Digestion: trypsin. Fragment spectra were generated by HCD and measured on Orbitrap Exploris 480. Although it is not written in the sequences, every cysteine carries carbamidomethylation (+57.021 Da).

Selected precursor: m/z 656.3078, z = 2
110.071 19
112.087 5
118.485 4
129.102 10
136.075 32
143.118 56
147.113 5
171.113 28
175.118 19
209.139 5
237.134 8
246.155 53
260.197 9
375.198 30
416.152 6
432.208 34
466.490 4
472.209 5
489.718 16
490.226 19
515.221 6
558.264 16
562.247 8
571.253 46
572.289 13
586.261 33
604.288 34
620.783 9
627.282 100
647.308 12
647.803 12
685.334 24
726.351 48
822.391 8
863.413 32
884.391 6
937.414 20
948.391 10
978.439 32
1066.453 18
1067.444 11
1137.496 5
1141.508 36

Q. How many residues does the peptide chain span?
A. Its length is 11 residues.

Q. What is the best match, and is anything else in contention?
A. AVYDHVHDEAR
Match confidence: high
Could also be: none in contention

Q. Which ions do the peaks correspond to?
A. 110.071 = H immonium, 112.087 = R-NH3 immonium, 136.075 = Y immonium, 143.118 = a2, 171.113 = b2, 175.118 = y1, 209.139 = internal HV-CO, 237.134 = internal HV, 246.155 = y2, 375.198 = y3, 416.152 = internal YDH, 432.208 = y7(2+), 472.209 = y4-H2O, 489.718 = y8(2+), 490.226 = y4, 515.221 = internal VYDH, 558.264 = a5, 562.247 = y9-H2O(2+), 571.253 = y9(2+), 586.261 = b5, 620.783 = y10(2+), 627.282 = y5, 647.308 = p-H2O(2+), 647.803 = p-NH3(2+), 685.334 = b6, 726.351 = y6, 822.391 = b7, 863.413 = y7, 937.414 = b8, 978.439 = y8, 1066.453 = b9, 1137.496 = b10, 1141.508 = y9

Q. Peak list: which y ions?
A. y1, y2, y3, y4, y5, y6, y7, y8, y9 and y10.